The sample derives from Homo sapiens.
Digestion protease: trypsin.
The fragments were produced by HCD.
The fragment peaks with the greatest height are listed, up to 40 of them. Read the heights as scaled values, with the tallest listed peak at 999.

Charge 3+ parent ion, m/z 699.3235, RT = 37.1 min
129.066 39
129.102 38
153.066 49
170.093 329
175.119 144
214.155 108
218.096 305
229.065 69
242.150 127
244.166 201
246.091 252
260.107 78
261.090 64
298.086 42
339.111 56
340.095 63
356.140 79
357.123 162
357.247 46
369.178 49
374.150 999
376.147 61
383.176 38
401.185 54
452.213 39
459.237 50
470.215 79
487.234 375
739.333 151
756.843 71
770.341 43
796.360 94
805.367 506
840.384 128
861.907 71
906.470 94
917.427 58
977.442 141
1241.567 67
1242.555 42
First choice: NMQLPN[Deamidated]GVTYHTGTYQDR, probability 0.99
Modified residues: deamidation on N6 | Chemical formula: C89H134N26O31S | Theoretical neutral mass: 2094.9429 Da | Precursor error: +2.7 ppm | Share of listed intensity explained: 77% | Measured neutral mass: 2094.949 Da | Order taken from the database: N1-M2, N6-V8, T9-Y10, G13-D17
Labelled peaks:
| m/z | ion |
|---|---|
| 175.119 | y1 |
| 739.333 | y6 |
| 840.384 | y7 |
| 977.442 | y8 |
| 1241.567 | y10 |
| 756.843 | y13²⁺ |
| 805.367 | y14²⁺ |
| 861.907 | y15²⁺ |
| 246.091 | b2 |
| 374.150 | b3 |
| 487.234 | b4 |
| 401.185 | y3-NH3 |
| 796.360 | y14-H2O²⁺ |
| 917.427 | y16-NH3²⁺ |
| 229.065 | b2-NH3 |
| 356.140 | b3-H2O |
| 357.123 | b3-NH3 |
| 470.215 | b4-NH3 |
| 218.096 | a2 |
| 459.237 | a4 |
| 214.155 | int(QL-CO) |
| 242.150 | int(QL) |
| 260.107 | int(MQ) |
| 369.178 | int(PN[Deamidated]GV) |